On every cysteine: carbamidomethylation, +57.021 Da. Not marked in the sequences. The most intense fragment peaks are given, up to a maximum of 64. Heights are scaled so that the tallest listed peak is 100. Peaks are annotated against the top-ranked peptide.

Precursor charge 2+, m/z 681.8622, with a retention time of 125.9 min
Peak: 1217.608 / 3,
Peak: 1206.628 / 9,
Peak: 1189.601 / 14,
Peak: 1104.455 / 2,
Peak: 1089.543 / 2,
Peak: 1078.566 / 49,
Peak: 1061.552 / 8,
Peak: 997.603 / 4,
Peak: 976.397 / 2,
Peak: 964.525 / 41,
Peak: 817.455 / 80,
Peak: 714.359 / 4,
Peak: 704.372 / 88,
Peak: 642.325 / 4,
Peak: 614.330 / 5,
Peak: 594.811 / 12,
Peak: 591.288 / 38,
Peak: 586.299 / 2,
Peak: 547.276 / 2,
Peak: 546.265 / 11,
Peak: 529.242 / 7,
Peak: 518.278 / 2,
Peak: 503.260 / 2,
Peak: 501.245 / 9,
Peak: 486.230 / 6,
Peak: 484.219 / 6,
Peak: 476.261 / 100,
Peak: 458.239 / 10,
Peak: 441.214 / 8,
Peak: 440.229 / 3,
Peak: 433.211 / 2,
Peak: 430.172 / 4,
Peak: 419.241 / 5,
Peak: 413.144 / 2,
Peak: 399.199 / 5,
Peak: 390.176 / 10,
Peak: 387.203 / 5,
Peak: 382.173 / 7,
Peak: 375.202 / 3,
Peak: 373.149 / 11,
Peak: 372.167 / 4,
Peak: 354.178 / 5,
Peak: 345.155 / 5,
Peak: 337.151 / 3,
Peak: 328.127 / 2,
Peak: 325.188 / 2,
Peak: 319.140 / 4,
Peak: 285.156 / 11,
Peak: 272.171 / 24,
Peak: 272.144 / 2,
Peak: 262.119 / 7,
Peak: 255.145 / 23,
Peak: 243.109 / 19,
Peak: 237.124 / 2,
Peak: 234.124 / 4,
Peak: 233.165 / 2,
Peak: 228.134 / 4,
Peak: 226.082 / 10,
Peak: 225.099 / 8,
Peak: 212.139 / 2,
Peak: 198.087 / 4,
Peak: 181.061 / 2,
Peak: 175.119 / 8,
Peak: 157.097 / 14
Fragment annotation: [(476.261, "y4"), (704.372, "y6"), (817.455, "y7"), (1078.566, "y9"), (964.525, "y8"), (591.288, "y5"), (272.171, "y2"), (255.145, "y2-NH3"), (243.109, "int. QN"), (157.097, "b2"), (1189.601, "y10-NH3"), (594.811, "y10-H2O^2"), (285.156, "b3"), (546.265, "b5"), (390.176, "int. QNF"), (1206.628, "y10"), (175.119, "y1"), (382.173, "b4-NH3"), (529.242, "b5-NH3"), (262.119, "int. NF"), (399.199, "b4"), (419.241, "y3"), (642.325, "b6-NH3"), (234.124, "int. NF-CO"), (228.134, "int. VQ"), (375.202, "int. NFI"), (503.260, "int. QNFI"), (433.211, "int. LDGF")]
Proposed sequence: GVQNFILDGFPR
ID confidence: near certain, 99%
Mods: none
Molecular formula: C63H95N17O17
Precursor error: +0.5 ppm
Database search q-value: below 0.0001
Protein: Adenylate kinase (adk, P61115)
Residues: 75-86
Species: Bdellovibrio bacteriovorus
Observed mass: 1361.710 Da
Residues the ladder does not order: G1-V2

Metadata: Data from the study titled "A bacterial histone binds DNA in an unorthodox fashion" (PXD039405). Conditions of this sample: organism: Bdellovibrio bacteriovorus; material: cells; extract: whole cell extract; method: Q Exactive, HCD, 120 min gradient. The proteins had been digested by trypsin. Ion dissociation was performed by HCD.